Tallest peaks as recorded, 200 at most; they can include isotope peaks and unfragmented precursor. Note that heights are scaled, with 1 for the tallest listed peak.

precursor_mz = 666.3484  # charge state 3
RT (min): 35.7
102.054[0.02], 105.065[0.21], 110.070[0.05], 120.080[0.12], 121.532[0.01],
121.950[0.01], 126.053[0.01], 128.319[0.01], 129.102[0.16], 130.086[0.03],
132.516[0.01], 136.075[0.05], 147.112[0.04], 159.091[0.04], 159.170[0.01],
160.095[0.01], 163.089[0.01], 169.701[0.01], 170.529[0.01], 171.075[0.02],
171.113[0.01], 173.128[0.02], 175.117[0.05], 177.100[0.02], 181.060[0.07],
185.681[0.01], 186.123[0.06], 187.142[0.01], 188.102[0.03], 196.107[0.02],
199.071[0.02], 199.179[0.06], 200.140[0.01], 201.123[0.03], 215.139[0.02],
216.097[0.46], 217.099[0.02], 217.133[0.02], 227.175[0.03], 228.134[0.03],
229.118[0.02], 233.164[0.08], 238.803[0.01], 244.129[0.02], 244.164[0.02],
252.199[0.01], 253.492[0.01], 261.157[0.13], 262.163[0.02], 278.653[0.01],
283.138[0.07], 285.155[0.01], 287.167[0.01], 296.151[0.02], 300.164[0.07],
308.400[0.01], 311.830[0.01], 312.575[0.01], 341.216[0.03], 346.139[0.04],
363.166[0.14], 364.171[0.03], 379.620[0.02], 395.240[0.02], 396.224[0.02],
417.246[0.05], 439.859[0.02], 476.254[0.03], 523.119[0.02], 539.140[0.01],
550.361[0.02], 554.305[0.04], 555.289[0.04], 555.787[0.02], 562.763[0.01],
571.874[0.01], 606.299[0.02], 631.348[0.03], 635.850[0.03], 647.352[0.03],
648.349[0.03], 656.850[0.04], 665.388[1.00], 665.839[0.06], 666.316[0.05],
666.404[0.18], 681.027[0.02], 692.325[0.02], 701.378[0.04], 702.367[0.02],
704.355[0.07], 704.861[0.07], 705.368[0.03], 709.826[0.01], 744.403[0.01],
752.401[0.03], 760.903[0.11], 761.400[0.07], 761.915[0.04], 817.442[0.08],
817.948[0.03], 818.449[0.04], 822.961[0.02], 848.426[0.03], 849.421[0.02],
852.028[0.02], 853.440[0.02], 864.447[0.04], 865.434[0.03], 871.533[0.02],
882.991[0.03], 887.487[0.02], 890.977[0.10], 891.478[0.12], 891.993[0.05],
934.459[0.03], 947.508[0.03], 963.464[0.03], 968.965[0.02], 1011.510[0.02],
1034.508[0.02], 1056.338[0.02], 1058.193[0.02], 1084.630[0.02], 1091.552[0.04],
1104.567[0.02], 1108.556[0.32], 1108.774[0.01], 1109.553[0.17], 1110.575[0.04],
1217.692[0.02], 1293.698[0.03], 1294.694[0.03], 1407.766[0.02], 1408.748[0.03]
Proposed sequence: SQFLINGKPFYFHGVNK selected as M+1
Confidence: high
PTMs: none; Monoisotopic mass: 1995.0367 Da; Matched intensity: 49%; Bond coverage: 13 of 16; From protein: Beta-glucuronidase (GUSB, P08236); Species: Homo sapiens
Peak identities: 110.070 immonium H, 120.080 immonium F, 129.102 y1-18, 130.086 y1-17, 136.075 immonium Y, 147.112 y1, 186.123 int(GK), 188.102 a2, 199.071 b2-17, 199.179 int(LI-28), 200.140 int(IN-28), 216.097 b2, 217.099 b2 iso1, 227.175 int(LI), 228.134 int(IN), 244.129 y2-17, 261.157 y2, 262.163 y2 iso1, 285.155 int(ING), 341.216 int(LIN), 346.139 b3-17, 363.166 b3, 364.171 b3 iso1, 417.246 y4, 476.254 b4, 554.305 y5, 647.352 y11^2, 648.349 b11^2, 701.378 y6, 704.355 y12^2, 704.861 y12^2 iso1, 705.368 y12^2 iso2, 752.401 y13-17^2, 760.903 y13^2, 761.400 y13^2 iso1, 817.442 y14^2, 817.948 y14^2 iso1, 818.449 y14^2 iso2, 864.447 y7, 890.977 y15^2, 891.478 y15^2 iso1, 1011.510 y8, 1091.552 y9-17, 1108.556 y9, 1109.553 y9 iso1, 1293.698 y11, 1294.694 y11 iso1

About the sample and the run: Species: Homo sapiens. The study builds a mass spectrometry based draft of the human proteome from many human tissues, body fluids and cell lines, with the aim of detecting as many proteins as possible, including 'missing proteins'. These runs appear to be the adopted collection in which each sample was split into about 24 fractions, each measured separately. Digested with trypsin. Fragmentation | HCD.